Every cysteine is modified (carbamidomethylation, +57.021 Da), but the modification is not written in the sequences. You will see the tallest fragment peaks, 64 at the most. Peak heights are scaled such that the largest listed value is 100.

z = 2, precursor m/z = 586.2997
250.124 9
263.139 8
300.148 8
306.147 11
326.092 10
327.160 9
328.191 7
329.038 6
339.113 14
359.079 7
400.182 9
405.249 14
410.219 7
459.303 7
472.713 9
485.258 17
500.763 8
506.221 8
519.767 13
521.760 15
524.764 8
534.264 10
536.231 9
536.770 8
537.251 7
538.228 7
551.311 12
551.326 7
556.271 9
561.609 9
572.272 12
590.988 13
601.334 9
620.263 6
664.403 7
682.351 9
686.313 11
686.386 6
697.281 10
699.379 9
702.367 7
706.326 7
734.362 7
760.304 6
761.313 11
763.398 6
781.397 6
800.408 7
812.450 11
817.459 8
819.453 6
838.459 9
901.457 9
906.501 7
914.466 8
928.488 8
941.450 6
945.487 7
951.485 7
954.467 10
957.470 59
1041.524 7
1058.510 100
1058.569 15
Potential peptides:
1) ITGTLNYFDK	50%
2) ITGTINYFDK	50%
Mass alone cannot separate the I and L versions.
Measured neutral mass: 1170.585 Da
Fragment assignments (first sequence): y4 = 572.272, y5 = 686.313, b7 = 763.398, y8 = 957.470, y9 = 1058.510

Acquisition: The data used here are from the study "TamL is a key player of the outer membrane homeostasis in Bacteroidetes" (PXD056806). The sample was taken from Flavobacterium johnsoniae. Recorded for this sample: medium: CYE medium. Enzyme: trypsin. The mass spectrometer was timsTOF Pro.